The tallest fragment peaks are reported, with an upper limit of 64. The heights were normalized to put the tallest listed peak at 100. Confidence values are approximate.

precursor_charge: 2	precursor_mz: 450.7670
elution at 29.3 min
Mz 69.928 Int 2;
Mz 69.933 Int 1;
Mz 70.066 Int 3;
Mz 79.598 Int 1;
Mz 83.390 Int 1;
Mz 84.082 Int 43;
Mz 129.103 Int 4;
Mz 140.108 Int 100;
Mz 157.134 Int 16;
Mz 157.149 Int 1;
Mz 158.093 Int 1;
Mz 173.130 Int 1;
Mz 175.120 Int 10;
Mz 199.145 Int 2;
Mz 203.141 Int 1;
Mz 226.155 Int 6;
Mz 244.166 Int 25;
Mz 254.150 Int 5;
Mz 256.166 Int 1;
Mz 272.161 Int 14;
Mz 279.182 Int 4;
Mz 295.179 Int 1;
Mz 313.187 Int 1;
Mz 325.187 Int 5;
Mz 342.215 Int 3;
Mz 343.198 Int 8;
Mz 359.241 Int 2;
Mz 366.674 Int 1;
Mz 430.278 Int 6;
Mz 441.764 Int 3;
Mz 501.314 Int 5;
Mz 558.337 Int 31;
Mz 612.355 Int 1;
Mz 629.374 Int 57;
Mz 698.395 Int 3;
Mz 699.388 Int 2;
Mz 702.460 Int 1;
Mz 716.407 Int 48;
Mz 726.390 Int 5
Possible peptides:
#1 K[Propionyl]SAGAAK[Propionyl]R	moderate, 75%
#2 [Propionyl]-KSAGAAK[Propionyl]R	very low, 15%
The peaks do not settle the modification site.
Protein: Histone H1.4 (H1-4, P10412)
Protein positions: 26-33
Identified fragments under the best match:
157.134  a1
158.093  y1-NH3
175.120  y1
244.166  a2
254.150  b2-H2O
256.166  int(AK[Propionyl])
272.161  b2
325.187  b3-H2O
342.215  y2-NH3
343.198  b3
359.241  y2
430.278  y3
441.764  p-H2O²⁺
501.314  y4
558.337  y5
629.374  y6
698.395  y7-H2O
716.407  y7

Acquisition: Species: Homo sapiens. Sample details: strain: U2OS; material: cells (histone gel bands from total extract). The peptides come from proteins digested with trypsin. Note that the data were acquired on Q Exactive HF with HCD fragmentation.